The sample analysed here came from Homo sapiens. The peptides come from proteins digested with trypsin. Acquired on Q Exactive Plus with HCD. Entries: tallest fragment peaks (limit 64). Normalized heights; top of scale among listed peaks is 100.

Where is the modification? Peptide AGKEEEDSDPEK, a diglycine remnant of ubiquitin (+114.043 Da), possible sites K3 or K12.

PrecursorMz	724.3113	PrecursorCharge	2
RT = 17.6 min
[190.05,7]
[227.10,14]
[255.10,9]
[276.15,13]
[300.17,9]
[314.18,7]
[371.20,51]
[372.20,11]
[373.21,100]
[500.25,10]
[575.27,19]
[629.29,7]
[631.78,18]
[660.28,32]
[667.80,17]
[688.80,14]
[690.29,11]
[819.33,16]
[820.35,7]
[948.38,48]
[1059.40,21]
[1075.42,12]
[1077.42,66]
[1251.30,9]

Evidence: b3 at 371.20, y3 at 373.21 and y9 at 1077.42. Fits K3. Does not fit K12. AGK(gg)EEEDSDPEK, with K3 as the site.

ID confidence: 0.99
What each peak is:
| m/z | ion |
|---|---|
| 227.10 | PE internal |
| 276.15 | y2 |
| 300.17 | GK(gg) internal |
| 371.20 | b3 |
| 373.21 | y3 |
| 500.25 | b4 |
| 575.27 | y5 |
| 629.29 | b5 |
| 660.28 | y10²⁺ |
| 688.80 | y11²⁺ |
| 690.29 | y6 |
| 819.33 | y7 |
| 948.38 | y8 |
| 1059.40 | y9-H2O |
| 1075.42 | b9 |
| 1077.42 | y9 |